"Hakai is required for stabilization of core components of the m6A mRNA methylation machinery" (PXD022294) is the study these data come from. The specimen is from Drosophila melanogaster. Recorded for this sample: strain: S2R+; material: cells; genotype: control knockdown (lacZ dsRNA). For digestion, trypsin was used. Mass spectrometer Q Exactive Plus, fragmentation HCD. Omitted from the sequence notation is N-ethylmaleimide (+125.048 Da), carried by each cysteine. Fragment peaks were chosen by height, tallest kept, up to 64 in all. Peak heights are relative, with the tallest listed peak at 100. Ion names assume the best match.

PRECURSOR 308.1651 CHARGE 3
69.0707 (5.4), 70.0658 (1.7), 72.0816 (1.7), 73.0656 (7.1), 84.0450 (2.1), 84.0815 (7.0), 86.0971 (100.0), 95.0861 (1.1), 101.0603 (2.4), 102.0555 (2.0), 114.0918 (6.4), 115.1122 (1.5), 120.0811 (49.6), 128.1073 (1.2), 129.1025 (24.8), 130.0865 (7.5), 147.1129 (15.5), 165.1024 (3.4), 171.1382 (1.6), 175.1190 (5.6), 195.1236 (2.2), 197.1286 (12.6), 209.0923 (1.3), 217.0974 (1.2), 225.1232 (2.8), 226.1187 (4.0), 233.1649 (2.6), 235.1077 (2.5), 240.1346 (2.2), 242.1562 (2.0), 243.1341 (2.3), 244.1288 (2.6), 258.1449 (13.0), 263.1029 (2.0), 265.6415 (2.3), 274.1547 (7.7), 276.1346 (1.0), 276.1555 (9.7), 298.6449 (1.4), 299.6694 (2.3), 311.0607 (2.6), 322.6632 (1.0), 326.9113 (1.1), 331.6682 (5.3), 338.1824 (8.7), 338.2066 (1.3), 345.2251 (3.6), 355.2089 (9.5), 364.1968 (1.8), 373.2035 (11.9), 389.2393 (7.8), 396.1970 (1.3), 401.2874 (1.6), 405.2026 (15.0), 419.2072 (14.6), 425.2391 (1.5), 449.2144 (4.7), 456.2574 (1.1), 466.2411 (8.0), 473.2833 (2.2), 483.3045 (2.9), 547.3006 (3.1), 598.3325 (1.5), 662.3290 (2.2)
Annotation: 70.0658 immonium P, 84.0815 immonium K-NH3, 86.0971 immonium L/I, 120.0811 immonium F, 175.1190 y1, 233.1649 a2, 235.1077 internal FD-CO, 242.1562 y4-CH4SO++, 244.1288 b4-NH3++, 263.1029 internal FD, 265.6415 y4-NH3++, 274.1547 y4++, 299.6694 y5-CH4SO++, 322.6632 y5-H2O++, 331.6682 y5++, 355.2089 y3-CH4SO, 373.2035 y6-CH4SO++, 396.1970 y6-H2O++, 405.2026 y6++, 419.2072 y3, 483.3045 y4-CH4SO, 547.3006 y4, 598.3325 y5-CH4SO, 662.3290 y5
Peptide candidates:
#1 IFDKPM(+15.99)R | 98%
Mods: oxidation on M6
Molecular formula: C41H67N11O11S
Backbone bonds with an ion: 5 of 6
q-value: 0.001
Observed mass: 921.473 Da
Order not fixed by the main ion series: P5-M6